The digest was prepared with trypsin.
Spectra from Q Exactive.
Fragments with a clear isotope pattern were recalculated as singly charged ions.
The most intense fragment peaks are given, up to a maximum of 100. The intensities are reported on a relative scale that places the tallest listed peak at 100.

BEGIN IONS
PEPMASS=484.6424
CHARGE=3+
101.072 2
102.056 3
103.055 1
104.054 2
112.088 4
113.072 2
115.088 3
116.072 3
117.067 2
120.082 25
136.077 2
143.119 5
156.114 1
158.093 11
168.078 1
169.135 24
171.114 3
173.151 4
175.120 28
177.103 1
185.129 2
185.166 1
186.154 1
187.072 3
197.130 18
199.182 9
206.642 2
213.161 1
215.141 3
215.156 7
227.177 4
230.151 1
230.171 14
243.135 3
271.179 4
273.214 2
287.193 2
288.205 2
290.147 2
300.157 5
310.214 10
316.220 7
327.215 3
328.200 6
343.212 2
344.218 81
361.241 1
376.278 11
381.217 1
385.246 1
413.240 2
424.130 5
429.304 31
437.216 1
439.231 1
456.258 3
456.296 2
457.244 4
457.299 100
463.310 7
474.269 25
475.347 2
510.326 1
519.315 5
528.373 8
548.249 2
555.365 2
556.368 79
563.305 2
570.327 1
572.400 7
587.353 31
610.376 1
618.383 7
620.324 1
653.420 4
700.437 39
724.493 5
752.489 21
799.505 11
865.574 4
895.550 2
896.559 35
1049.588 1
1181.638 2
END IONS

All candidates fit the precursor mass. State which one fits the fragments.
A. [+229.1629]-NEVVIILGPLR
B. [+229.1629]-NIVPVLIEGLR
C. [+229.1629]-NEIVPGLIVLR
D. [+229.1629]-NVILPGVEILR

[+229.1629]-NIVPVLIEGLR, listed as B.

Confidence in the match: secure
Annotated peaks:
y1 +R: 175.120
y2 +L: 288.205
y4 +EG: 474.269
y5 +I: 587.353
y6 +L: 700.437
y7 +V: 799.505
y8 +P: 896.559
b1 +[+229.1629]-N: 344.218
b2 +I: 457.299
b3 +V: 556.368
b4 +P: 653.420
b5 +V: 752.489
b6 +L: 865.574
y1-NH3: 158.093
y2-NH3: 271.179
y3-H2O: 327.215
y3-NH3: 328.200
y4-H2O: 456.258
y4-NH3: 457.244
y5-NH3: 570.327
a1: 316.220
a2: 429.304
a3: 528.373
a5: 724.493
internal GL-CO: 143.119
internal VP-CO: 169.135
internal GL: 171.114
internal IV-CO: 185.166
internal EG: 187.072
internal VP: 197.130
internal LI-CO: 199.182
internal IV: 213.161
internal IE-CO: 215.141
internal LI: 227.177
internal IE: 243.135
internal IEG: 300.157
internal IVP: 310.214
internal LIEG: 413.240
immonium E: 102.056
immonium R-NH3: 112.088
tag ion: 230.171